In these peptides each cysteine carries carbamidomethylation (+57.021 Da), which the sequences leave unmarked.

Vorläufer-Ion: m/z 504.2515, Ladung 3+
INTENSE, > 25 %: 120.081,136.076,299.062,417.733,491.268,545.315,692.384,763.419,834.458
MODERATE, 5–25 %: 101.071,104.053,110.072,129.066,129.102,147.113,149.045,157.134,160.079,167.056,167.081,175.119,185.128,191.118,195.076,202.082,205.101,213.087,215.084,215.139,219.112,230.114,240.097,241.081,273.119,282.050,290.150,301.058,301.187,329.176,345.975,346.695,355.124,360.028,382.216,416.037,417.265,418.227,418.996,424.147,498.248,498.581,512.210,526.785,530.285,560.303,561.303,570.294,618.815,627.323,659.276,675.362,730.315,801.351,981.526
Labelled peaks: a1 (101.071), imm(F) (120.081), y1-H2O (129.102), y1 (147.113), int AF-CO (191.118), int NS (202.082), int AF (219.112), a2 (230.114), b2-H2O (240.097), b2-NH3 (241.081), int NSA (273.119), int AFA (290.150), y5++ (346.695), b3-NH3 (355.124), y6++ (382.216), y7++ (417.733), y8++ (491.268), p-H2O+++ (498.248), p-NH3+++ (498.581), b5-H2O (512.210), y9++ (526.785), y4 (545.315), y11-NH3++ (618.815), y11++ (627.323), b6-H2O (659.276), y5-NH3 (675.362), y5 (692.384), b7-H2O (730.315), y6 (763.419), b8-H2O (801.351), y7 (834.458), y8 (981.526)
Peptide matches:
1. QENSAFAAFQNRK [99%]
Elemental formula: C65H99N21O21 | Calculated monoisotopic mass: 1509.7324 Da | Error: +0.2 ppm | Intensity explained: 64% | Cleavages seen: 8 of 12 | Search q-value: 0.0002 | From protein: Complement C3 (C3, A0ABI8ASK7) | Precursor neutral mass: 1509.733 Da | Order not fixed by the main ion series: Q1-E2, N3-S4, Q10-R12

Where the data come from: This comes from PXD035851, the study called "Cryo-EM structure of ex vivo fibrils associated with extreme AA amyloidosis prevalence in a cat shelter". This sample is of Felis catus origin. AA amyloid fibrils were extracted post-mortem from the kidney of a domestic short hair cat that died of renal failure in a shelter with high AA amyloidosis prevalence. The fibril extract was analysed by cryo-EM for structure and by LC-MS/MS to identify the fibril protein (serum amyloid A). There is a single proteomics run and no comparison groups. Conditions of this sample: strain: domestic short hair; material: kidney; health: AA amyloidosis with renal failure; setting: animal shelter. Protease used: trypsin. Instrument: Q Exactive (fragmentation by HCD).